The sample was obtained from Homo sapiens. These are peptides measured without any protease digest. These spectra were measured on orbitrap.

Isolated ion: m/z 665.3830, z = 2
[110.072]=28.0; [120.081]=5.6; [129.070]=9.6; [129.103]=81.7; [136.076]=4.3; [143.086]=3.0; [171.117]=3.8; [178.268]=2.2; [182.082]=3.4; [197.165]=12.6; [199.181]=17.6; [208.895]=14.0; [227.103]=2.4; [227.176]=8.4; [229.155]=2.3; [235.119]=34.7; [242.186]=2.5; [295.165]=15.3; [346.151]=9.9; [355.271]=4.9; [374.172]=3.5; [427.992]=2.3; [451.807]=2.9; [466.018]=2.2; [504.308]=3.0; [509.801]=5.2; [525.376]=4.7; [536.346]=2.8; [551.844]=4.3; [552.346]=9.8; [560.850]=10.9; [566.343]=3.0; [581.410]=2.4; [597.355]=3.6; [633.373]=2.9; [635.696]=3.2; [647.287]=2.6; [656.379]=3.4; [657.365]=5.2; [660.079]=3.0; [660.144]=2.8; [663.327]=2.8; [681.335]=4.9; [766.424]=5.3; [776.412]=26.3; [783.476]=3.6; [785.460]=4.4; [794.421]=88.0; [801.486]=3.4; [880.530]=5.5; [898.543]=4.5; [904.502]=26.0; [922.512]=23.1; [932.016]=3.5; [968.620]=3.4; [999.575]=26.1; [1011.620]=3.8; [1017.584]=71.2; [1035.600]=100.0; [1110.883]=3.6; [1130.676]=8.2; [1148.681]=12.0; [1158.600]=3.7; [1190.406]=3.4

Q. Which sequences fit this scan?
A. HPEFIGIKIIY (near certain, 99%)

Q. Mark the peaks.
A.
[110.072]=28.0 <Imm-H>; [120.081]=5.6 <Imm-F>; [129.070]=9.6 <unknown>; [129.103]=81.7 <unknown>; [136.076]=4.3 <Imm-Y>; [143.086]=3.0 <unknown>; [171.117]=3.8 <unknown>; [178.268]=2.2 <unknown>; [182.082]=3.4 <y1>; [197.165]=12.6 <unknown>; [199.181]=17.6 <internal II-CO>; [208.895]=14.0 <unknown>; [227.103]=2.4 <internal PE>; [227.176]=8.4 <internal II>; [229.155]=2.3 <unknown>; [235.119]=34.7 <b2>; [242.186]=2.5 <internal IK>; [295.165]=15.3 <y2>; [346.151]=9.9 <b3-H2O>; [355.271]=4.9 <internal IKI>; [374.172]=3.5 <internal PEF>; [427.992]=2.3 <unknown>; [451.807]=2.9 <unknown>; [466.018]=2.2 <unknown>; [504.308]=3.0 <unknown>; [509.801]=5.2 <unknown>; [525.376]=4.7 <unknown>; [536.346]=2.8 <y4>; [551.844]=4.3 <unknown>; [552.346]=9.8 <unknown>; [560.850]=10.9 <unknown>; [566.343]=3.0 <unknown>; [581.410]=2.4 <unknown>; [597.355]=3.6 <unknown>; [633.373]=2.9 <unknown>; [635.696]=3.2 <unknown>; [647.287]=2.6 <unknown>; [656.379]=3.4 <precursor-H2O(2+)>; [657.365]=5.2 <internal PEFIGI>; [660.079]=3.0 <unknown>; [660.144]=2.8 <unknown>; [663.327]=2.8 <b6-H2O>; [681.335]=4.9 <b6>; [766.424]=5.3 <a7>; [776.412]=26.3 <b7-H2O>; [783.476]=3.6 <unknown>; [785.460]=4.4 <unknown>; [794.421]=88.0 <b7>; [801.486]=3.4 <unknown>; [880.530]=5.5 <unknown>; [898.543]=4.5 <unknown>; [904.502]=26.0 <b8-H2O>; [922.512]=23.1 <b8>; [932.016]=3.5 <unknown>; [968.620]=3.4 <unknown>; [999.575]=26.1 <unknown>; [1011.620]=3.8 <unknown>; [1017.584]=71.2 <b9-H2O>; [1035.600]=100.0 <b9>; [1110.883]=3.6 <unknown>; [1130.676]=8.2 <b10-H2O>; [1148.681]=12.0 <b10>; [1158.600]=3.7 <unknown>; [1190.406]=3.4 <unknown>

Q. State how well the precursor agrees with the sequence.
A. The deviation from the calculated m/z of 665.3819 is +1.6 ppm.

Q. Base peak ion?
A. m/z: 1035.600 | Ion: b9 | Description: the first 9 residues (HPEFIGIKI), charge 1+

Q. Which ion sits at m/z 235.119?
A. You are looking at b2 at m/z 235.119, which corresponds to the first 2 residues (HP), charge 1+.

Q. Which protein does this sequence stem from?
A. Adenosine deaminase 2 (ADA2, Q9NZK5), residues 280 to 290.